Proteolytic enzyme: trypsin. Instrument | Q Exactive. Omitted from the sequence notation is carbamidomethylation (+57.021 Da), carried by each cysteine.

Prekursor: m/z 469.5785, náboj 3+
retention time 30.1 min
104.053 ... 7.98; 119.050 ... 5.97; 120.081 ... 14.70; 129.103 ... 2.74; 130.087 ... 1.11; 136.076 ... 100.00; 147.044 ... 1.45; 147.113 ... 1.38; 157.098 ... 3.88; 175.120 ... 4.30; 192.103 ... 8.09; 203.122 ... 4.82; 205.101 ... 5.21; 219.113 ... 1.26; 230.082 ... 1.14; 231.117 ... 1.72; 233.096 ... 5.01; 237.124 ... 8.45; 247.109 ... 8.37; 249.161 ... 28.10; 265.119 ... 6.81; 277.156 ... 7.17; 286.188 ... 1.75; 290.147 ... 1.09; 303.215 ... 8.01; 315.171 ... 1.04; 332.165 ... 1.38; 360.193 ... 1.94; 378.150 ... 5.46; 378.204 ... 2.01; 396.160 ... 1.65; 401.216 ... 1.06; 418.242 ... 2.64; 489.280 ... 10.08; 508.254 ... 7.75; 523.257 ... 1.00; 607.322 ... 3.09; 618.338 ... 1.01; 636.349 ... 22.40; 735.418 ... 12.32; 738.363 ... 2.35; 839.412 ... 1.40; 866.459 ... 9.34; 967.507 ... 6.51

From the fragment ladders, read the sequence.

The 3+ precursor at m/z 469.5785 corresponds to a neutral mass of 1405.714 Da.

y series, C-terminal end first, starting from the mass of water plus a proton (19.018):
y1 147.113: +128.095 = K
y2 303.215: +156.102 = R
y3 418.242: +115.027 = D
y4 489.280: +71.038 = A
y5 636.349: +147.069 = F
y6 735.418: +99.069 = V
y7 866.459: +131.041 = M
y8 967.507: +101.048 = T
From the last y ion to the whole peptide (MH+): 439.21 = a gap (residues unknown)

Partial sequence: <439.21>TMVFADRK.

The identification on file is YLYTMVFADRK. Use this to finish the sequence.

YLY weighs 439.211, for the gap of 439.21.
Total: 1405.706 Da calculated, 1405.714 Da from the precursor.

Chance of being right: 0.90
Peaks accounted for:
136.076 imm Y
249.161 a2
636.349 y5
120.081 imm F
735.418 y6
489.280 y4
866.459 y7
237.124 YT-CO internal
247.109 YT-H2O internal
303.215 y2
104.053 imm M
277.156 b2
265.119 YT internal
967.507 y8
378.150 YTM-H2O internal
205.101 TM-CO internal
233.096 TM internal
203.122 MV-CO internal
129.103 y1-H2O
418.242 y3
378.204 LYT internal
360.193 LYT-H2O internal
286.188 y2-NH3
231.117 MV internal
396.160 YTM internal
147.113 y1
332.165 TMV internal
219.113 FA internal
130.087 y1-NH3
401.216 y3-NH3
618.338 y5-H2O
523.257 b4-H2O